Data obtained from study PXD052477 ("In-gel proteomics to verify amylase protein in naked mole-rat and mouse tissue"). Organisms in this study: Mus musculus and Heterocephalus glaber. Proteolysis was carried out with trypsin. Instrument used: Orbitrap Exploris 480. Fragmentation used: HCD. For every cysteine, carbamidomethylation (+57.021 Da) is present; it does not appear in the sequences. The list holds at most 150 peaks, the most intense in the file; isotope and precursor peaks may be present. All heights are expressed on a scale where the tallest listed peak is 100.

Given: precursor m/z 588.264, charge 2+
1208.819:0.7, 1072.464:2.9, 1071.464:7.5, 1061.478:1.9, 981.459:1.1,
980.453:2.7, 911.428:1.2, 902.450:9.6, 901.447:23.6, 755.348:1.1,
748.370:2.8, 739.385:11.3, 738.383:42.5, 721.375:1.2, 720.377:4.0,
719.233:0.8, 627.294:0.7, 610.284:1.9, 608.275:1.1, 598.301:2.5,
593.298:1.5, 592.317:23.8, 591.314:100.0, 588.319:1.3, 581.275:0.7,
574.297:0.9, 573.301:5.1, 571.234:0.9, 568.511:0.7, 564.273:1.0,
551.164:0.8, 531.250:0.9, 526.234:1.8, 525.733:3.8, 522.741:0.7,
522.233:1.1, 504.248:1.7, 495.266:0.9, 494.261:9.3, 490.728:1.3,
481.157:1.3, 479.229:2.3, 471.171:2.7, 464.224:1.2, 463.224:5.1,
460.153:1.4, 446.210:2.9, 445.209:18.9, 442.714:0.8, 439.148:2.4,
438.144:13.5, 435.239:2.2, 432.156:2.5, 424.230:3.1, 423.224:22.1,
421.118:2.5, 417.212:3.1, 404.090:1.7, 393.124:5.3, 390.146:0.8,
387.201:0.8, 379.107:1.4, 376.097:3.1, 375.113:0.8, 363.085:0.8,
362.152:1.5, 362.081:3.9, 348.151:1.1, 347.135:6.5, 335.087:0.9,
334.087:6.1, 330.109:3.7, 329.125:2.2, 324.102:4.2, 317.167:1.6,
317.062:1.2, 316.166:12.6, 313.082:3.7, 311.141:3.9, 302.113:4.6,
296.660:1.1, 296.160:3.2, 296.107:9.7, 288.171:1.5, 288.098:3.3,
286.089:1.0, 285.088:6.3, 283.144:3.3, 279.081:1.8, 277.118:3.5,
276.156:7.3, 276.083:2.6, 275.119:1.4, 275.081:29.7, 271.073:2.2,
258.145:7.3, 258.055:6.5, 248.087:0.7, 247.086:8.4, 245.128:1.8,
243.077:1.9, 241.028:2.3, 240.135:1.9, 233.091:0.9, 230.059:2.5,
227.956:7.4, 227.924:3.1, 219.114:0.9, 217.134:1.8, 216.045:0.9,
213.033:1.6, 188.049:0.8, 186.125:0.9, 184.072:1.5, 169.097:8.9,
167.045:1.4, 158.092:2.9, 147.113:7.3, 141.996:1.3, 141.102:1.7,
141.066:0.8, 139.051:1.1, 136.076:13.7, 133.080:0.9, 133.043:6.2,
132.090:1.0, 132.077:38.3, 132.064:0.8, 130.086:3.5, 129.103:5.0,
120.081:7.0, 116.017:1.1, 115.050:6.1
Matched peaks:
| m/z | ion |
|---|---|
| 147.11 | y1 |
| 276.16 | y2 |
| 423.22 | y3 |
| 494.26 | y4 |
| 591.31 | y5 |
| 296.16 | y5²⁺ |
| 738.38 | y6 |
| 901.45 | y7 |
| 1061.48 | y8 |
| 275.08 | b2 |
| 438.14 | b3 |
| 129.10 | y1-H2O |
| 130.09 | y1-NH3 |
| 258.15 | y2-H2O |
| 573.30 | y5-H2O |
| 720.38 | y6-H2O |
| 442.71 | y7-NH3²⁺ |
| 522.23 | y8-H2O²⁺ |
| 258.06 | b2-NH3 |
| 421.12 | b3-NH3 |
| 247.09 | a2 |
| 141.10 | int PA-CO |
| 169.10 | int PA |
| 217.13 | int FP-CO |
| 219.11 | int AF |
| 245.13 | int FP |
| 277.12 | int FE |
| 283.14 | int YF-CO |
| 296.11 | int CY-CO |
| 311.14 | int YF |
| 316.17 | int FPA |
| 324.10 | int CY |
| 445.21 | int PAFE |
| 471.17 | int CYF |
| 479.23 | int YFPA |
| 120.08 | imm F |
| 133.04 | imm C(cam) |
| 136.08 | imm Y |
| 248.09 | a2 M+1 |
| 276.08 | b2 M+1 |
| 296.66 | y5²⁺ M+1 |
| 317.17 | int FPA M+1 |
| 424.23 | y3 M+1 |
| 439.15 | b3 M+1 |
| 446.21 | int PAFE M+1 |
| 495.27 | y4 M+1 |
| 592.32 | y5 M+1 |
| 721.38 | y6-H2O M+1 |
| 739.39 | y6 M+1 |
| 902.45 | y7 M+1 |
Rank 1: NCYFPAFEK (99%)
Molecular formula: C55H74N12O15S
Monoisotopic mass: 1174.5117 Da
Intensity explained: 69%
Bonds covered: 8 of 8
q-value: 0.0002
Protein: Glutathione S-transferase (LOC101714852, G5BC72)
Taxon: Heterocephalus glaber
Precursor neutral mass: 1174.513 Da
Order not shown by the fragments: none